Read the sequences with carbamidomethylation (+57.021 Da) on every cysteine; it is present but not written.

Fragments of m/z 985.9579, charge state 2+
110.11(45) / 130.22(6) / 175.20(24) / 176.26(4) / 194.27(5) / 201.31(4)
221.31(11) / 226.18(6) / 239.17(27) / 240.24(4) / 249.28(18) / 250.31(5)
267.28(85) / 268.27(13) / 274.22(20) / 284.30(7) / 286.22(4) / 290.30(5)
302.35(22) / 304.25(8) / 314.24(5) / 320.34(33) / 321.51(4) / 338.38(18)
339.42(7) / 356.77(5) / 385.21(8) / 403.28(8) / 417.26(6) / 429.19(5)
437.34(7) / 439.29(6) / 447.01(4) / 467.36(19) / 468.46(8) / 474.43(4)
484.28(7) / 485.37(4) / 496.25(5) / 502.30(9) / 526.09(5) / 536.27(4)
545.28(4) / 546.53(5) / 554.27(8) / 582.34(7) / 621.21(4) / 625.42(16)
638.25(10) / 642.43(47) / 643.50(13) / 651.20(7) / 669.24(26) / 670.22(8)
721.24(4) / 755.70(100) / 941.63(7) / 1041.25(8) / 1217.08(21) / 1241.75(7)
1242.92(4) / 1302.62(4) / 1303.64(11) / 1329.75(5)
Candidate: HEAESDFDVADLPQLER (very strong)
Mods: none | Chemical formula: C84H127N23O32 | Monoisotopic mass: 1969.9017 Da | Matched intensity: 60% | Bond coverage: 12 of 16 | Species: Mus musculus
Assigned peaks: 175.20 (y1), 304.25 (y2), 417.26 (y3), 545.28 (y4), 642.43 (y5), 755.70 (y6), 941.63 (y8), 267.28 (b2), 338.38 (b3), 467.36 (b4), 554.27 (b5), 669.24 (b6), 1329.75 (b12), 286.22 (y2-18), 625.42 (y5-17), 249.28 (b2-18), 320.34 (b3-18), 536.27 (b5-18), 239.17 (a2), 439.29 (a4), 468.46 (b4 iso1), 643.50 (y5 iso1), 670.22 (b6 iso1)

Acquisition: Sample: Mus musculus. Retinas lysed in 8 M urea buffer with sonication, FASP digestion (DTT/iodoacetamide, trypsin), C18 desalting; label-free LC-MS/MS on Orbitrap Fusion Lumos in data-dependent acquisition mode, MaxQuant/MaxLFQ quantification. Sample details: material: retina; genotype: RhoP23H/WT heterozygous; health: retinitis pigmentosa model (autosomal dominant). Cleaved with trypsin. Spectra were recorded on Orbitrap Fusion Lumos using HCD fragmentation. MS2 resolution: low (0.5 m/z tolerance).